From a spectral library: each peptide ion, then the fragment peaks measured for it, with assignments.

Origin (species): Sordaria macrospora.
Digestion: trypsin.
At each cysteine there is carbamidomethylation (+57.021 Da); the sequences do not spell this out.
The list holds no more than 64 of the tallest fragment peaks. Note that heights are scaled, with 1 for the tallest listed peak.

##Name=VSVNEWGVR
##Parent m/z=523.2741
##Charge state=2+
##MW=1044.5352
| Peak m/z | norm. int. | Annotation |
| :-: | :-: | :-: |
| 86.097 | 0.05 |  |
| 87.056 | 0.01 | Imm-N |
| 111.091 | 0.02 |  |
| 114.091 | 0.02 |  |
| 126.437 | 0.01 |  |
| 129.102 | 0.01 |  |
| 141.102 | 0.04 |  |
| 143.118 | 0.02 |  |
| 158.093 | 0.01 | y1-NH3 |
| 159.112 | 0.65 | a2 |
| 169.097 | 0.12 | b2-H2O |
| 175.119 | 0.17 | y1 |
| 186.123 | 0.01 | int. VN-CO |
| 187.108 | 0.55 | b2 |
| 197.428 | 0.04 |  |
| 214.118 | 0.09 | int. VN |
| 223.143 | 0.01 |  |
| 226.082 | 0.02 |  |
| 238.231 | 0.01 |  |
| 240.170 | 0.01 |  |
| 244.090 | 0.07 |  |
| 249.840 | 0.01 |  |
| 268.165 | 0.17 | b3-H2O |
| 274.187 | 0.05 | y2 |
| 286.178 | 0.02 | b3 |
| 301.151 | 0.03 | int. SVN |
| 314.183 | 0.02 | y3-NH3 |
| 317.176 | 0.05 |  |
| 326.135 | 0.02 |  |
| 331.208 | 0.31 | y3 |
| 337.188 | 0.01 |  |
| 343.161 | 0.05 | int. VNE |
| 355.198 | 0.02 |  |
| 363.661 | 0.01 |  |
| 383.190 | 0.01 | b4-NH3 |
| 400.218 | 0.01 | b4 |
| 430.183 | 0.04 |  |
| 484.219 | 0.05 |  |
| 500.260 | 0.02 | y4-NH3 |
| 517.287 | 0.64 | y4 |
| 628.317 | 0.05 | y5-H2O |
| 646.330 | 0.38 | y5 |
| 675.354 | 0.02 |  |
| 725.324 | 0.01 |  |
| 742.364 | 0.02 | y6-H2O |
| 743.349 | 0.12 | y6-NH3 |
| 753.334 | 0.01 |  |
| 760.371 | 1.00 | y6 |
| 760.508 | 0.02 |  |
| 771.343 | 0.03 |  |
| 810.846 | 0.01 |  |
| 814.417 | 0.01 |  |
| 842.410 | 0.03 | y7-NH3 |
| 859.441 | 0.56 | y7 |
| 860.422 | 0.02 |  |
| 870.401 | 0.01 |  |
| 928.453 | 0.03 |  |
| 929.435 | 0.04 |  |
| 946.477 | 0.57 | y8 |
| 956.461 | 0.02 |  |
| 978.708 | 0.01 |  |
Match confidence: confident

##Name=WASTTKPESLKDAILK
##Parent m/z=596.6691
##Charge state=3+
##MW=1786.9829
| Peak m/z | norm. int. | Annotation |
| :-: | :-: | :-: |
| 129.102 | 0.50 | y1-H2O |
| 130.065 | 0.25 |  |
| 130.086 | 0.13 | y1-NH3 |
| 132.081 | 0.16 |  |
| 147.113 | 0.17 | y1 |
| 158.060 | 0.08 |  |
| 158.096 | 0.18 |  |
| 170.060 | 0.21 |  |
| 185.107 | 0.05 |  |
| 185.127 | 0.02 | int. AI |
| 187.086 | 0.04 |  |
| 196.523 | 0.04 |  |
| 201.102 | 0.05 |  |
| 212.138 | 0.06 | int. TK-H2O |
| 213.102 | 0.14 |  |
| 227.102 | 0.02 | int. PE |
| 230.128 | 0.26 | a2 |
| 230.149 | 0.16 | int. TK |
| 241.096 | 0.15 |  |
| 242.184 | 0.03 | y2-H2O |
| 258.123 | 0.21 | b2 |
| 260.197 | 0.16 | y2 |
| 272.124 | 0.03 |  |
| 300.154 | 0.02 | int. DAI |
| 301.804 | 0.09 |  |
| 313.187 | 0.02 | int. TTK-H2O |
| 317.175 | 0.75 |  |
| 331.196 | 0.02 | int. TTK |
| 343.160 | 0.06 |  |
| 428.250 | 0.05 | int. TTKP |
| 444.324 | 0.08 |  |
| 541.334 | 0.05 | y5-H2O |
| 555.307 | 0.04 |  |
| 557.328 | 0.10 | y10++ |
| 559.347 | 0.08 | y5 |
| 590.992 | 0.09 | precursor-NH3+++ |
| 601.344 | 0.03 |  |
| 628.363 | 0.02 |  |
| 671.896 | 0.03 | y12++ |
| 687.438 | 0.09 | y6 |
| 715.428 | 0.03 |  |
| 741.382 | 0.03 |  |
| 765.942 | 0.29 | y14++ |
| 801.459 | 0.17 | y15++ |
| 820.452 | 0.02 |  |
| 844.434 | 0.02 |  |
| 846.466 | 0.02 |  |
| 854.463 | 0.13 |  |
| 887.552 | 0.08 | y8 |
| 932.497 | 0.03 |  |
| 933.500 | 0.13 |  |
| 967.544 | 0.16 |  |
| 982.546 | 0.02 |  |
| 1016.586 | 0.02 | y9 |
| 1084.523 | 0.03 | b10-NH3 |
| 1095.625 | 0.05 |  |
| 1101.544 | 0.02 | b10 |
| 1113.652 | 1.00 | y10 |
| 1158.606 | 0.04 |  |
| 1241.726 | 0.03 |  |
| 1241.747 | 0.11 | y11 |
| 1271.672 | 0.03 |  |
| 1342.727 | 0.03 |  |
| 1443.839 | 0.06 | y13 |
Match confidence: confident

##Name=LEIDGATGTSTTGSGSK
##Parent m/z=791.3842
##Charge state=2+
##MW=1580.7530
| Peak m/z | norm. int. | Annotation |
| :-: | :-: | :-: |
| 129.102 | 0.02 | y1-H2O |
| 147.112 | 0.03 | y1 |
| 197.129 | 0.04 |  |
| 201.123 | 0.03 | int. ID-CO |
| 215.139 | 0.49 | a2 |
| 225.123 | 0.03 | b2-H2O |
| 229.118 | 0.07 | int. ID |
| 243.134 | 1.00 | b2 |
| 244.093 | 0.08 | int. DGA |
| 269.150 | 0.02 |  |
| 286.139 | 0.11 | int. IDG |
| 291.166 | 0.06 | y3 |
| 311.169 | 0.03 |  |
| 327.130 | 0.04 |  |
| 329.183 | 0.04 |  |
| 340.150 | 0.04 | int. EID-H2O |
| 345.140 | 0.03 | int. DGAT |
| 356.218 | 0.06 | b3 |
| 357.177 | 0.07 | int. IDGA |
| 358.160 | 0.04 | int. EID |
| 373.134 | 0.03 |  |
| 378.198 | 0.06 | y4 |
| 397.170 | 0.05 |  |
| 415.181 | 0.05 | int. EIDG |
| 435.219 | 0.16 | y5 |
| 440.214 | 0.06 |  |
| 458.224 | 0.05 |  |
| 468.209 | 0.06 |  |
| 471.246 | 0.05 | b4 |
| 486.219 | 0.14 |  |
| 536.268 | 0.16 | y6 |
| 547.257 | 0.02 | y13-H2O++ |
| 554.281 | 0.03 |  |
| 569.257 | 0.05 |  |
| 571.309 | 0.03 | a6 |
| 587.265 | 0.03 |  |
| 599.304 | 0.03 | b6 |
| 604.772 | 0.03 | y14-H2O++ |
| 637.315 | 0.12 | y7 |
| 652.312 | 0.04 |  |
| 661.313 | 0.04 | y15-H2O++ |
| 682.339 | 0.02 | b7-H2O |
| 724.348 | 0.27 | y8 |
| 782.377 | 0.03 | precursor-H2O++ |
| 825.395 | 0.18 | y9 |
| 841.445 | 0.05 |  |
| 846.395 | 0.03 |  |
| 864.407 | 0.07 | y10-H2O |
| 882.416 | 0.73 | y10 |
| 947.443 | 0.04 |  |
| 965.453 | 0.13 | y11-H2O |
| 983.464 | 0.97 | y11 |
| 1036.488 | 0.04 | y12-H2O |
| 1054.501 | 0.22 | y12 |
| 1075.508 | 0.03 |  |
| 1093.509 | 0.11 | y13-H2O |
| 1111.521 | 0.59 | y13 |
| 1112.506 | 0.04 |  |
| 1190.526 | 0.04 |  |
| 1208.535 | 0.16 | y14-H2O |
| 1226.551 | 0.73 | y14 |
| 1321.616 | 0.06 | y15-H2O |
| 1339.635 | 0.26 | y15 |
| 1468.674 | 0.03 | y16 |
Match confidence: confident